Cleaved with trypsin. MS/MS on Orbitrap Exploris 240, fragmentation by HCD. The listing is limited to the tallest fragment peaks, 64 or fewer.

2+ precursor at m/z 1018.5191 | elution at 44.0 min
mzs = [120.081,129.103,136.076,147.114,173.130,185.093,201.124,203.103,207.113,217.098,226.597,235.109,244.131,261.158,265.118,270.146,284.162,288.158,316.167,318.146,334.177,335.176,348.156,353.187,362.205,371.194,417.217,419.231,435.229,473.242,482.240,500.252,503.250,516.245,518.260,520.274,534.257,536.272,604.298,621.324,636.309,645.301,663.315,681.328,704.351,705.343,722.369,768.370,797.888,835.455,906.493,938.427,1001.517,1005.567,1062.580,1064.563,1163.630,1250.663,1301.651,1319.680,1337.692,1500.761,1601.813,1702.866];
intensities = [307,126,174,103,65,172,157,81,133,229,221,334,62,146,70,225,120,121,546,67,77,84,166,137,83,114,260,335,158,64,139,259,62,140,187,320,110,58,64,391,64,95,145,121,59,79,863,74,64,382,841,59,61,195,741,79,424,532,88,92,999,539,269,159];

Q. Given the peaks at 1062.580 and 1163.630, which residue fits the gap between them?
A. That is a gap of 101.050, so it matches threonine (T) (residue mass 101.048).

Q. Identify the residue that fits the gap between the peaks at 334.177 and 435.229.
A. The gap comes to 101.052. The residue that fits is threonine (T), residue mass 101.048.

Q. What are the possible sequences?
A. FSVTTYSSTGVAITTTGTNK (confidence 0.99)

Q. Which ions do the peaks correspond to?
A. 120.081 imm F; 129.103 y1-H2O; 136.076 imm Y; 147.114 y1; 173.130 internal-VT-CO; 185.093 internal-TT-H2O; 201.124 internal-VT; 203.103 internal-TT; 207.113 a2; 217.098 b2-H2O; 235.109 b2; 244.131 y2-NH3; 261.158 y2; 265.118 internal-TY; 270.146 internal-SVT-H2O; 288.158 internal-SVT; 316.167 b3-H2O; 334.177 b3; 362.205 y3; 417.217 b4-H2O; 419.231 y4; 435.229 b4; 503.250 y5-NH3; 518.260 b5-H2O; 520.274 y5; 536.272 b5; 604.298 y6-NH3; 621.324 y6; 681.328 b6-H2O; 704.351 y7-H2O; 705.343 y7-NH3; 722.369 y7; 768.370 b7-H2O; 835.455 y8; 906.493 y9; 1005.567 y10; 1062.580 y11; 1163.630 y12; 1250.663 y13; 1319.680 y14-H2O; 1337.692 y14; 1500.761 y15; 1601.813 y16; 1702.866 y17